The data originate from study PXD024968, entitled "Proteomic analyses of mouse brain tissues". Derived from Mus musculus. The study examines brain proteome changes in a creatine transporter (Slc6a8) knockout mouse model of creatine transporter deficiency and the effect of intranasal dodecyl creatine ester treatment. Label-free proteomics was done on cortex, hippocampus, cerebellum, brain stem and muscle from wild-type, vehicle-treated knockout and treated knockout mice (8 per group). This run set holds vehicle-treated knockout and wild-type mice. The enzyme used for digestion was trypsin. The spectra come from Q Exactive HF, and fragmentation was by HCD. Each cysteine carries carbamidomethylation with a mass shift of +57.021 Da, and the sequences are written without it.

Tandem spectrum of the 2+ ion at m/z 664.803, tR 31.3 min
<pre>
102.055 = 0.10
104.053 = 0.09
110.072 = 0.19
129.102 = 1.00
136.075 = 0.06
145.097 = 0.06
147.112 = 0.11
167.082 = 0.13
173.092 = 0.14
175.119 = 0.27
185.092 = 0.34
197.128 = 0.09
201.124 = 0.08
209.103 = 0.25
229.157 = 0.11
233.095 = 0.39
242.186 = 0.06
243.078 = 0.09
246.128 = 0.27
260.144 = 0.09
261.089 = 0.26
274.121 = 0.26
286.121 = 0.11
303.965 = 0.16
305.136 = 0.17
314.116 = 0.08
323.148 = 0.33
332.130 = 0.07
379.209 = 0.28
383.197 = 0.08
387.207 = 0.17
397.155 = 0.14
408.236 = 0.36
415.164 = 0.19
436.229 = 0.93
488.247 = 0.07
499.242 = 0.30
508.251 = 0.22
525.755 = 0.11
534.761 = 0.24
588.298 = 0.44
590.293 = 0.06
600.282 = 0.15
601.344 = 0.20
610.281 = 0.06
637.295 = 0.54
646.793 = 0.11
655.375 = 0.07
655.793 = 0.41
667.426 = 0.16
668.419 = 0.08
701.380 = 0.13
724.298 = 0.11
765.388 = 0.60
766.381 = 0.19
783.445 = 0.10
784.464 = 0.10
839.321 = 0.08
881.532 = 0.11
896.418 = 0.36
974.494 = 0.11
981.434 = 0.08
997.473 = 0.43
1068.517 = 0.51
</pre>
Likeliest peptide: EMATMKEEFGR
Estimated confidence: 99%
Alternatives: -
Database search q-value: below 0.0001
Measured neutral mass: 1327.591 Da
Order taken from the database: F9-G10
Peak annotations: y1 175.119; y3 379.209; y4 508.251; y5 637.295; y6 765.388; y6++ 383.197; y7 896.418; y8 997.473; y8++ 499.242; y9 1068.517; y9++ 534.761; y10++ 600.282; b2 261.089; b3 332.130; y9-H2O++ 525.755; b2-H2O 243.078; b3-H2O 314.116; b4-H2O 415.164; a1 102.055; a2 233.095; parent-H2O++ 655.793; AT-CO internal 145.097; AT internal 173.092; MK internal 260.144; immonium M 104.053